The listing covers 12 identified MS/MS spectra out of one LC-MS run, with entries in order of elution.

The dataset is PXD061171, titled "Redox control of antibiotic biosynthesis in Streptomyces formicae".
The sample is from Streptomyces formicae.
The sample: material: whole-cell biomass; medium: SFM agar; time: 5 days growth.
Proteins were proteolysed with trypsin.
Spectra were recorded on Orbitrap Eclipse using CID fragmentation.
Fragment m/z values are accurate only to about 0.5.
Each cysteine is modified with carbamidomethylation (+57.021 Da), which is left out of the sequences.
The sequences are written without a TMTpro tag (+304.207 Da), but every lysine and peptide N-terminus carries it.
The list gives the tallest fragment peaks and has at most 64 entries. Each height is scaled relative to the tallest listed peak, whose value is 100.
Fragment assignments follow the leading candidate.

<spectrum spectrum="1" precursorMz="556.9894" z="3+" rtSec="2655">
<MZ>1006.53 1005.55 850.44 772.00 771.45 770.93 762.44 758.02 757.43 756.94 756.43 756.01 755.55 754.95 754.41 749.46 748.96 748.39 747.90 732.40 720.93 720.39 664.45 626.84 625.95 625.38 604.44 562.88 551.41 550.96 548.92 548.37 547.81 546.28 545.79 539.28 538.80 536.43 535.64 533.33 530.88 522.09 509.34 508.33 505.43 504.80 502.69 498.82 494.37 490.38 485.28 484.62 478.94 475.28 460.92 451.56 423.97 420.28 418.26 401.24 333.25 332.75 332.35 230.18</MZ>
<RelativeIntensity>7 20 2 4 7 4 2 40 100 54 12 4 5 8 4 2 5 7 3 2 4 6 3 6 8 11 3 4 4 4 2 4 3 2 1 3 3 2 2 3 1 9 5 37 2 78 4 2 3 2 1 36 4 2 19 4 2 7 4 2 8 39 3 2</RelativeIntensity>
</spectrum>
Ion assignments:
664.45  y_3 +GKR
332.75  y_3^2+
625.38  y_9^2+
420.28  b_1 +D
604.44  b_3 +IA
732.40  b_4 +Q
1005.55  b_7 +SAD
747.90  b_9^2+ +GK
1006.53  b_7 iso1
Suggested sequence: DIAQSADGKR (prob. 90%)

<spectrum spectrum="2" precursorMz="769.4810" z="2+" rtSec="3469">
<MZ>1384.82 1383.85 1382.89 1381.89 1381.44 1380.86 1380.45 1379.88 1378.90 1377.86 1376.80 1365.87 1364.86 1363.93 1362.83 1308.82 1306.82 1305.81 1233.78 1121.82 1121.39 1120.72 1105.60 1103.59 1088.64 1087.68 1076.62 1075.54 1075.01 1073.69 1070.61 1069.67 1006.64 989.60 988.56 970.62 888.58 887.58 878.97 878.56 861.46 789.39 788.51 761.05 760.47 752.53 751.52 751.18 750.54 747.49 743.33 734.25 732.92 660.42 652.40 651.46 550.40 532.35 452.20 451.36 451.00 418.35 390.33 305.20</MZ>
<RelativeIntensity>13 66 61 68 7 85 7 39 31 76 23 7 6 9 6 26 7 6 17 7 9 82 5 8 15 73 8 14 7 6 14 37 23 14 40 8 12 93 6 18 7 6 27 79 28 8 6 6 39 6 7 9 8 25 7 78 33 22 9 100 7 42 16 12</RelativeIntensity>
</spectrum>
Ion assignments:
451.36  y_1 +K
550.40  y_2 +V
651.46  y_3 +T
750.54  y_4 +V
878.56  y_5 +Q
1006.64  y_6 +Q
1120.72  y_7 +N
418.35  b_1 +I
532.35  b_2 +N
660.42  b_3 +Q
788.51  b_4 +Q
887.58  b_5 +V
988.56  b_6 +T
1087.68  b_7 +V
1103.59  y_7-NH3
970.62  b_6-H2O
1069.67  b_7-H2O
390.33  a_1
452.20  y_1 iso1
652.40  y_3 iso1
789.39  b_4 iso1
888.58  b_5 iso1
1088.64  b_7 iso1
Suggested sequence: INQQVTVK (prob. 99%)

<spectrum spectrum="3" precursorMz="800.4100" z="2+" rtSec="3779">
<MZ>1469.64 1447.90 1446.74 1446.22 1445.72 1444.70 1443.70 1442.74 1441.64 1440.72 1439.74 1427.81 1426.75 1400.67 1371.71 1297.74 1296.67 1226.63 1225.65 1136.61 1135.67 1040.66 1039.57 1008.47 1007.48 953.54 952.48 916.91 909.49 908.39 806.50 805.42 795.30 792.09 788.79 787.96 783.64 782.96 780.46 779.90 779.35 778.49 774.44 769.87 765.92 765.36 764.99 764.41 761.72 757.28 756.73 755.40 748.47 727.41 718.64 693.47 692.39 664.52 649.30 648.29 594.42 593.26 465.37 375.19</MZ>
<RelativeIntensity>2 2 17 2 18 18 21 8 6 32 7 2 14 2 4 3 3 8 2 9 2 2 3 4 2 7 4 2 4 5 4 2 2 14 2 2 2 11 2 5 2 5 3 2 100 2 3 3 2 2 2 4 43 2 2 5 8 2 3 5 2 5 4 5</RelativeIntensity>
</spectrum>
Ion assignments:
375.19  y_3 +AER
648.29  y_6 +SGE
908.39  y_8 +LF
1007.48  y_9 +V
465.37  b_1 +C
593.26  b_2 +Q
692.39  b_3 +V
805.42  b_4 +L
952.48  b_5 +F
1039.57  b_6 +S
1225.65  b_8 +GE
1296.67  b_9 +A
594.42  b_2 iso1
649.30  y_6 iso1
1040.66  b_6 iso1
1297.74  b_9 iso1
Suggested sequence: CQVLFSGEAER (prob. 90%)

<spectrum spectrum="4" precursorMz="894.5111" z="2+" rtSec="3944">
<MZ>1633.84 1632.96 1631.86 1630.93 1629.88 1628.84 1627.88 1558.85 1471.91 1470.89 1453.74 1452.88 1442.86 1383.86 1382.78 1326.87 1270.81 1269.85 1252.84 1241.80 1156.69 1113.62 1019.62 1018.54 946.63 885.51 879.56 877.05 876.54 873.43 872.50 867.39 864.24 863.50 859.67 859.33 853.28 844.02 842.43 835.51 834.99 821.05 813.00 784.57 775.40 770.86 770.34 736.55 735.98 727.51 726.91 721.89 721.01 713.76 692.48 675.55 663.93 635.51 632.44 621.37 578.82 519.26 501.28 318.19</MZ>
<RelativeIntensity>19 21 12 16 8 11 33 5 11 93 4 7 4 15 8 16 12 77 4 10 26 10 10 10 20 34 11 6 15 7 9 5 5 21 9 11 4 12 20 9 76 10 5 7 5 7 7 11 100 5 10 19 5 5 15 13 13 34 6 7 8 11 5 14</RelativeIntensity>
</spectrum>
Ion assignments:
318.19  y_3 +PTT
519.26  y_6 +GGS
632.44  y_7 +I
842.43  y_9 +PL
1113.62  y_12 +PSS
1382.78  y_14 +LR
675.55  b_3 +TLR
859.67  b_5 +PS
946.63  b_6 +S
1156.69  b_8 +PL
578.82  b_8^2+
1326.87  b_10 +IG
663.93  b_10^2+
1383.86  b_11 +G
1470.89  b_12 +S
735.98  b_12^2+
784.57  b_13^2+ +P
834.99  b_14^2+ +T
727.51  y_8-H2O
1252.84  b_9-NH3
1452.88  b_12-H2O
1241.80  a_9
1442.86  a_12
635.51  y_13^2+ or b_9^2+
1269.85  b_9 or y_13
885.51  precursor-H2O^2+
1453.74  b_12-H2O iso1
1471.91  b_12 iso1
Suggested sequence: TLRPSSPLIGGSPTT (prob. 98%)

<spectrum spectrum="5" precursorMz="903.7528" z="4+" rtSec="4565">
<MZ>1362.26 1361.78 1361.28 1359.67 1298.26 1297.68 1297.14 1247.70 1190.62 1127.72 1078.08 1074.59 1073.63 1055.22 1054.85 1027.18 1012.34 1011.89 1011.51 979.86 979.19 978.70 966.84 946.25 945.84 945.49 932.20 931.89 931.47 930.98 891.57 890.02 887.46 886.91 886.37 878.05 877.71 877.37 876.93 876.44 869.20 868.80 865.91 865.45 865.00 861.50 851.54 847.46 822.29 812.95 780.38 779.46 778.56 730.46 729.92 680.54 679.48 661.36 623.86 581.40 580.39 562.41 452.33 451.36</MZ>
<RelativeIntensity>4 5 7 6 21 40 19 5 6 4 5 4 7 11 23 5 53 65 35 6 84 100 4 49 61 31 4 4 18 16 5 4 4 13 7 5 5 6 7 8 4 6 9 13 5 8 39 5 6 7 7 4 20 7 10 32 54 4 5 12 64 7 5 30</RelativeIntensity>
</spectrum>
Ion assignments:
451.36  y_1 +K
580.39  y_2 +E
679.48  y_3 +V
778.56  y_4 +V
891.57  y_5 +L
876.44  y_13^2+
1027.18  y_16^2+ +TEA
851.54  y_22^3+
1359.67  b_13
729.92  b_14^2+ +V
931.47  b_18^2+
1190.62  b_23^2+
1247.70  b_24^2+ +N
1297.14  b_25^2+ +V
1361.28  b_26^2+ +Q
562.41  y_2-H2O
661.36  y_3-H2O
886.91  b_17-H2O^2+ or b_17-NH3^2+
452.33  y_1 iso1
581.40  y_2 iso1
779.46  y_4 iso1
Suggested sequence: AGPTASGSQAGGIVTTEAPVHVSNVQLVVEK (prob. 90%)

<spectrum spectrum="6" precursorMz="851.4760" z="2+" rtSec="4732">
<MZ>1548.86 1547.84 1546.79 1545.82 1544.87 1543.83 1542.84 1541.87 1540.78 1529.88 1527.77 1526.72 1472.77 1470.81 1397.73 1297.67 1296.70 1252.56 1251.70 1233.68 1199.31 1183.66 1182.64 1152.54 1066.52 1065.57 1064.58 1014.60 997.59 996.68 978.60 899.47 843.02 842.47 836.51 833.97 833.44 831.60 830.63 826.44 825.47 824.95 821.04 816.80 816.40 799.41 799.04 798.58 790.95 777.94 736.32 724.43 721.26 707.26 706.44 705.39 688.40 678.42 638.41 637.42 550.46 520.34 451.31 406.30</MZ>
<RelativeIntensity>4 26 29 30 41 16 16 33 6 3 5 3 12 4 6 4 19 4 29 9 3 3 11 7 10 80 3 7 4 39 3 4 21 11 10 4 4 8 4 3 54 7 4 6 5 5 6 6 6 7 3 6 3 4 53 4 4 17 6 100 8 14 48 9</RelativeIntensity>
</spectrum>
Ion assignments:
451.31  y_1 +K
550.46  y_2 +V
637.42  y_3 +S
996.68  y_6 +FPD
1182.64  y_7 +W
1296.70  y_8 +N
406.30  b_1 +T
520.34  b_2 +N
706.44  b_3 +W
1065.57  b_6 +FPD
1152.54  b_7 +S
1251.70  b_8 +V
831.60  y_5-H2O
978.60  y_6-H2O
688.40  b_3-H2O
836.51  b_4-NH3
1233.68  b_8-H2O
678.42  a_3
825.47  a_4
842.47  precursor-H2O^2+
638.41  y_3 iso1
707.26  b_3 iso1
997.59  y_6 iso1
1066.52  b_6 iso1
1183.66  y_7 iso1
1252.56  b_8 iso1
1297.67  y_8 iso1
Suggested sequence: TNWFPDSVK (prob. 99%)

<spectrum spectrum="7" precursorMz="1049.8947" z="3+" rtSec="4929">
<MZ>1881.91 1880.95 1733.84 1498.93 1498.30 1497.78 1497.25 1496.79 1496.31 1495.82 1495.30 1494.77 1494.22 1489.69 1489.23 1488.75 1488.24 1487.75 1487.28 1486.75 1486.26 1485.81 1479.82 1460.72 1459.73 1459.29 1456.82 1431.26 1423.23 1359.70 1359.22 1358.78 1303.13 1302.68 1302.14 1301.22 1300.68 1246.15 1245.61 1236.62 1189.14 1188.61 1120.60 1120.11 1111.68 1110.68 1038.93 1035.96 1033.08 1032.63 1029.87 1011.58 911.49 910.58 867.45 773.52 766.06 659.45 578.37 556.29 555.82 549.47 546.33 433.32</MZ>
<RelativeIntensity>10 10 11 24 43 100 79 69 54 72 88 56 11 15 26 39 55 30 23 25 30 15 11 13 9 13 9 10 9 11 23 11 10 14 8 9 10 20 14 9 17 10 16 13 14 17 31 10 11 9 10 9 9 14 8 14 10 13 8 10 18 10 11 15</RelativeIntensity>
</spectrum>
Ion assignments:
549.47  y_4
1110.68  y_6 +KE
555.82  y_6^2+
1245.61  y_18^2+
433.32  b_1 +Q
546.33  b_2 +L
659.45  b_3 +L
773.52  b_4 +N
910.58  b_5 +H
1011.58  b_6 +T
1300.68  b_17^2+
1487.75  b_20^2+ +FLN
578.37  b_8^2+ or y_11^3+
911.49  b_5 iso1
1111.68  y_6 iso1
Suggested sequence: QLLNHTSGIFNYTEDKEFLNR (prob. 90%)

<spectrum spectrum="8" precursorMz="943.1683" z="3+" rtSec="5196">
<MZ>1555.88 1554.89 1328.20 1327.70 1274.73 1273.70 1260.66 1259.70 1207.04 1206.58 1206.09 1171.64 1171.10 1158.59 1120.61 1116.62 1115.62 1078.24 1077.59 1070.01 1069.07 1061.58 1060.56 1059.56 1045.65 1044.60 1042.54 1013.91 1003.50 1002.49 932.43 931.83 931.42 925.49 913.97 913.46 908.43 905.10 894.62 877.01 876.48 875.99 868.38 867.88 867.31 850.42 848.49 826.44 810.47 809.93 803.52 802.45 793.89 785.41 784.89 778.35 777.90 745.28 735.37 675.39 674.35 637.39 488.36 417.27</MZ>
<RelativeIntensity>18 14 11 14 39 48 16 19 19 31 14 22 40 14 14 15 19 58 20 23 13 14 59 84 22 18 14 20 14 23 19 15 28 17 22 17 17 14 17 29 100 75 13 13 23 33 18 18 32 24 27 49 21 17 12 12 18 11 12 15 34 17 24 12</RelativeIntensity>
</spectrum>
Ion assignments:
417.27  y_3 +ELR
488.36  y_4 +A
674.35  y_5 +W
745.28  y_6 +A
802.45  y_7 +G
931.42  y_8 +E
1002.49  y_9 +A
1059.56  y_10 +G
1158.59  y_11 +V
1259.70  y_12 +T
1554.89  y_15 +PVV
777.90  y_15^2+
848.49  b_7
1044.60  b_9 +PV
1115.62  b_10 +A
1273.70  b_12 +GT
735.37  b_14^2+ +PV
784.89  b_15^2+ +V
1013.91  b_20^2+
1077.59  b_22^2+ +GA
1171.10  b_23^2+ +W
1206.58  b_24^2+ +A
826.44  b_16-H2O^2+
875.99  b_17-H2O^2+
913.46  y_8-H2O or b_18^2+
1042.54  y_10-NH3 or b_21^2+
675.39  y_5 iso1
803.52  y_7 iso1
1003.50  y_9 iso1
1060.56  y_10 iso1
1116.62  b_10 iso1
1260.66  y_12 iso1
1274.73  b_12 iso1
Suggested sequence: AAADGTGPVAGTPVVTVGAEGAWAELR (prob. 99%)

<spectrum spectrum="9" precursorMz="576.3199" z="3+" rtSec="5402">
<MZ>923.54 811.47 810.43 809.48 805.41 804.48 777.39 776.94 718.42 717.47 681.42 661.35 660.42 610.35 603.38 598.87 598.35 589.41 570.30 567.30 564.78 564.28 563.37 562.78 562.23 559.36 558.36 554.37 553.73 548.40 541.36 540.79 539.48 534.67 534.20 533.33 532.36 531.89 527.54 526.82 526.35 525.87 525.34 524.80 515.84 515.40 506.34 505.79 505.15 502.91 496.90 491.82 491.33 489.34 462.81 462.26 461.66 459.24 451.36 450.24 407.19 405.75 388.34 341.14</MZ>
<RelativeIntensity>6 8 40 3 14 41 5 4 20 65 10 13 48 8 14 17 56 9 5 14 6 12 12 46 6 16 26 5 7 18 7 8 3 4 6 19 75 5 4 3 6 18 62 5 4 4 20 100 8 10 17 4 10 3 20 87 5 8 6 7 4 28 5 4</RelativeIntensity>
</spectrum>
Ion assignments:
532.36  y_4
603.38  y_5 +A
660.42  y_6 +G
717.47  y_7 +G
804.48  y_8 +S
539.48  b_2 +SF
610.35  b_3 +A
681.42  b_4 +A
810.43  b_5 +E
405.75  b_5^2+
923.54  b_6 +L
505.79  b_7^2+ +S
562.78  b_9^2+ +GG
598.35  b_10^2+ +A
776.94  b_13^2+ +PFL
496.90  b_7-H2O^2+
525.34  b_8-H2O^2+
589.41  b_10-H2O^2+
533.33  y_4 iso1
661.35  y_6 iso1
718.42  y_7 iso1
805.41  y_8 iso1
811.47  b_5 iso1
Suggested sequence: SFAAELSGGAPFLR (prob. 99%)

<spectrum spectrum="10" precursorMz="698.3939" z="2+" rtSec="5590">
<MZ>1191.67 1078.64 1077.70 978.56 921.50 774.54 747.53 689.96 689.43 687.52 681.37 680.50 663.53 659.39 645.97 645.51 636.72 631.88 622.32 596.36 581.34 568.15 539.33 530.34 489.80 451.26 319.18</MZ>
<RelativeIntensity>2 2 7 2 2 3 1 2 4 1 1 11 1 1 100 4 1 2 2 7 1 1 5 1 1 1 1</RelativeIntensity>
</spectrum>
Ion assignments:
319.18  y_3 +NVS
622.32  y_6 +FGV
774.54  b_5
978.56  b_7 +FG
1077.70  b_8 +V
1191.67  b_9 +N
689.43  precursor-H2O^2+
1078.64  b_8 iso1
Suggested sequence: GIALDFGVNVS (prob. 90%)

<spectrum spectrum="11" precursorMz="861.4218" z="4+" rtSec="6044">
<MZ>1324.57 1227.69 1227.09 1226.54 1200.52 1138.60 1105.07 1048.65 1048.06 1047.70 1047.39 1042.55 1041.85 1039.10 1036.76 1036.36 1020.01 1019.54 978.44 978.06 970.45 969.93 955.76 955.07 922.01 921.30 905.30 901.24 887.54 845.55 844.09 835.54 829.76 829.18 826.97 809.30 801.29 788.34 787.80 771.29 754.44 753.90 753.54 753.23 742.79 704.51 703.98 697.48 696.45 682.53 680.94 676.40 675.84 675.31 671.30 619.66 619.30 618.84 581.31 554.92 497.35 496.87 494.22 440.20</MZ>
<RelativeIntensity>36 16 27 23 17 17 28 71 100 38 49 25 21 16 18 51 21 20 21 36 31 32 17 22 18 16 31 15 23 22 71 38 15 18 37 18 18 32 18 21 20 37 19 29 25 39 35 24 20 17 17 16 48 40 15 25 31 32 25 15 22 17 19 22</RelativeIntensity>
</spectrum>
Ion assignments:
494.22  y_4
581.31  y_5 +S
682.53  y_6 +T
845.55  y_7 +Y
680.94  y_12^2+
905.30  y_16^2+
969.93  y_17^2+ +E
1047.39  y_19^2+ +GV
1200.52  b_20^2+
1226.54  y_22^2+ or b_21-H2O^2+
Suggested sequence: AAMTEALDELGVEYDGISQTAQYTSGVYR (prob. 90%)

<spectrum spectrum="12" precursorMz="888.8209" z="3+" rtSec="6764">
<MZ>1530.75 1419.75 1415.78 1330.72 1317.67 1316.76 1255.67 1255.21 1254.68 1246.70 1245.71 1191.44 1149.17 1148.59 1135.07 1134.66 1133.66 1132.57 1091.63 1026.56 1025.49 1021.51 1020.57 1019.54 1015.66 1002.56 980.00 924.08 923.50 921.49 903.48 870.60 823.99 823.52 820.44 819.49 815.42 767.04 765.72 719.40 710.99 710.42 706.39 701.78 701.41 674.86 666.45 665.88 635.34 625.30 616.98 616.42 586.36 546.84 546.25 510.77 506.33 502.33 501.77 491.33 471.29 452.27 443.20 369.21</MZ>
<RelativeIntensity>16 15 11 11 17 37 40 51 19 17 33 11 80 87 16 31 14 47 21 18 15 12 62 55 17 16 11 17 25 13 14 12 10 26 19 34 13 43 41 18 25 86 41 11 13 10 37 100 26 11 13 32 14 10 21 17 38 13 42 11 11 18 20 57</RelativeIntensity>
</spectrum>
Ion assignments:
369.21  y_3 +PPR
506.33  y_4 +H
635.34  y_5 +E
706.39  y_6 +A
819.49  y_7 +L
1019.54  y_9 +EA
1132.57  y_10 +L
1316.76  y_12 +AL
1415.78  y_13 +V
491.33  b_2 +AD
719.40  b_4 +LD
921.49  b_6 +TT
1020.57  b_7 +V
1091.63  b_8 +A
674.86  b_11^2+ +GTV
1419.75  b_12 +A
710.42  b_12^2+
767.04  b_13^2+ +L
980.00  b_17^2+
1015.66  b_18^2+ +A
586.36  b_3-H2O
903.48  b_6-H2O
1330.72  b_11-H2O
665.88  b_11-H2O^2+
701.41  b_4-H2O or b_12-H2O^2+
923.50  b_16^2+ or y_18^2+
1002.56  b_7-H2O or y_9-NH3
1148.59  b_9 or b_20^2+
1245.71  y_11 or b_22^2+
1021.51  b_7 iso1
1133.66  y_10 iso1
1317.67  y_12 iso1
Suggested sequence: ADLDTTVAGTVALLEALAEHPPR (prob. 99%)